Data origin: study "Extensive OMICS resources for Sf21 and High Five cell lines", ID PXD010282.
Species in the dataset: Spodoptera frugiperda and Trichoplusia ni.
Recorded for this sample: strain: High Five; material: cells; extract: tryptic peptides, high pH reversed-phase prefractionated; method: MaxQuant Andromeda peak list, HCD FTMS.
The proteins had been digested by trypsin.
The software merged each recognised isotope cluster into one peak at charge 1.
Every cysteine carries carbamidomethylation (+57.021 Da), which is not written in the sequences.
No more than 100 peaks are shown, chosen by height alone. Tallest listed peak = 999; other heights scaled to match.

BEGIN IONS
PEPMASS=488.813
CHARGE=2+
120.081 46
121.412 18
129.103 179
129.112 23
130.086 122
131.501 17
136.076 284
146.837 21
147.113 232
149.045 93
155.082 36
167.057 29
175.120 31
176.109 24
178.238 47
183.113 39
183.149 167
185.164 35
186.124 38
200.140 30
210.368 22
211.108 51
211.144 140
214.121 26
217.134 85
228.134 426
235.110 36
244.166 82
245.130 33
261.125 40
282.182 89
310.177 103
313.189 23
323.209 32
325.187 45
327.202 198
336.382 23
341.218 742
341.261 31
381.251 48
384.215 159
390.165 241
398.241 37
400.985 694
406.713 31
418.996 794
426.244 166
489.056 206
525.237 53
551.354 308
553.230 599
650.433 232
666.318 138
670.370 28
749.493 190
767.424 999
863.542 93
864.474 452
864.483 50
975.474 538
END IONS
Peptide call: LNVVPLPPK
Confidence: 99%
PTMs: none | Molecular formula: C47H81N11O11 | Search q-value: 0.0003
Peak labels: 129.103 = y1-18, 130.086 = y1-17, 147.113 = y1, 200.140 = a2, 211.108 = b2-17, 228.134 = b2, 244.166 = y2, 310.177 = b3-17, 313.189 = internal NVV, 323.209 = y3-18, 327.202 = b3, 341.218 = y3, 551.354 = y5, 650.433 = y6, 749.493 = y7, 863.542 = y8